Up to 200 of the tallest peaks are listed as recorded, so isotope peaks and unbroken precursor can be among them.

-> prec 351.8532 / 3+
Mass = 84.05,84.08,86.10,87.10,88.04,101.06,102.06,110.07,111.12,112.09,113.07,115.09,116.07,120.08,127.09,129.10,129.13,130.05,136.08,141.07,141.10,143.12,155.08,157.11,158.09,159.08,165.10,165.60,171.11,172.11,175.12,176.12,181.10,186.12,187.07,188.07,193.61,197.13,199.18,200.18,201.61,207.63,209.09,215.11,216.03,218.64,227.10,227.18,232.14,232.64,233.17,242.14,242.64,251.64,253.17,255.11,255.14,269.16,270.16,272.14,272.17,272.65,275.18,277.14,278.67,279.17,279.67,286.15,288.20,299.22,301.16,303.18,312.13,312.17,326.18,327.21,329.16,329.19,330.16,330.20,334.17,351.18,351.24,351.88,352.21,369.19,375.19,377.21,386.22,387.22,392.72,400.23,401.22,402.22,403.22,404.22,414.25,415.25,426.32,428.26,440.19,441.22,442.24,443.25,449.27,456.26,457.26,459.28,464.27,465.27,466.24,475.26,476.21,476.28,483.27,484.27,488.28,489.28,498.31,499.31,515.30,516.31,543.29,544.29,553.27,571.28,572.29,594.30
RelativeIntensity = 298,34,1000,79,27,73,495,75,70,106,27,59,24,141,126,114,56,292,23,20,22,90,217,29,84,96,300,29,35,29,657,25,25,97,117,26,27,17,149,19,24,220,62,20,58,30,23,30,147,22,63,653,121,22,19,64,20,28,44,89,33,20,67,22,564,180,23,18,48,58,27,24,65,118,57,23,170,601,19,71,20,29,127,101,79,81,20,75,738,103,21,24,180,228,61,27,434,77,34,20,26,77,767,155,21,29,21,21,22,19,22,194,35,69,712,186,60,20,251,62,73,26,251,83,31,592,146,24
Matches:
1. DRGLEPGPGR	99%
PTMs: none | Error: +1.4 ppm | Share of listed intensity explained: 66% | Protein match: Glutamate--tRNA ligase (gltX, Q0RF57) | Location: 127-136 | Species: Frankia alni
Explained peaks:
immonium E-18: 84.05
immonium L/I: 86.10
immonium L/I iso1: 87.10
a1: 88.04
immonium E: 102.06
immonium R-17: 112.09
int PG-28: 127.09
int GL-28: 143.12
int PG: 155.08
y1-18: 157.11
y1-17: 158.09
y3(2+): 165.10
y3(2+) iso1: 165.60
int GL: 171.11
y1: 175.12
y1 iso1: 176.12
y4(2+): 193.61
int EP-18: 209.09
y2-17: 215.11
int EP: 227.10
y2: 232.14
y5(2+): 242.14
y5(2+) iso1: 242.64
b2-17: 255.11
b2: 272.14
b5-18(2+): 277.14
a3: 301.16
b3-17: 312.13
y3-17: 312.17
int RGL: 327.21
b3: 329.16
y3: 329.19
b3 iso1: 330.16
y3 iso1: 330.20
y4-17: 369.19
y4: 386.22
y4 iso1: 387.22
a4: 414.25
a4 iso1: 415.25
b4: 442.24
b4 iso1: 443.25
int RGLE: 456.26
y5-17: 466.24
y5: 483.27
y5 iso1: 484.27
a5: 543.29
a5 iso1: 544.29
b5-18: 553.27
b5: 571.28
b5 iso1: 572.29
y6-18: 594.30

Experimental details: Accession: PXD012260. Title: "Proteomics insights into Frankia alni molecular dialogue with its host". Sampled organism(s): Frankia alni ACN14a. The protease here was trypsin. Instrument = Q Exactive.